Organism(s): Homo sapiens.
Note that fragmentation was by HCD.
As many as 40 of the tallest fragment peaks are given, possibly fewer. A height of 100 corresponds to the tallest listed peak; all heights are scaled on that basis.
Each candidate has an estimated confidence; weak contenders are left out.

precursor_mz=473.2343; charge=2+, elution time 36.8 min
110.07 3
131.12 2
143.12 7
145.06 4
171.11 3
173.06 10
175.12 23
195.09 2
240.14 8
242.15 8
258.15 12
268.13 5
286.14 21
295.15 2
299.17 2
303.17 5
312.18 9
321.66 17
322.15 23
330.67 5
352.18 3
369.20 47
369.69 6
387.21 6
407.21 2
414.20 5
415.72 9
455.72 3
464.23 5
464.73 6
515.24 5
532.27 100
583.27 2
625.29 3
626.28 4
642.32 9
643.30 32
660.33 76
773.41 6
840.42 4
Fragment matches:
y1 +R	175.12
y2 +H	312.18
y3 +G	369.20
y4 +Y	532.27
y5 +Q	660.33
y5^2	330.67
y6 +L	773.41
y6^2	387.21
y7^2 +G	415.72
b2 +DG	173.06
b3 +L	286.14
b4 +Q	414.20
y2-17	295.15
y3-17	352.18
y4-17	515.24
y5-17	643.30
y5-17^2	322.15
y7-17^2	407.21
b3-18	268.13
a2	145.06
a3	258.15
p-18^2	464.23
p-17^2	464.73
int. GL-28	143.12
int. GL	171.11
int. GH	195.09
int. LQ	242.15
int. GLQ	299.17
Imm-H	110.07
Top candidate: DGLQYGHR (99%)
Mods: none
Calculated monoisotopic mass: 944.4464 Da
Precursor mass error: +8.0 ppm
Matched intensity: 88%
Protein: Glutamyl-tRNA(Gln) amidotransferase subunit A, mitochondrial (QRSL1, Q9H0R6)
Species: Homo sapiens
Neutral mass: 944.454 Da
Order taken from the database: none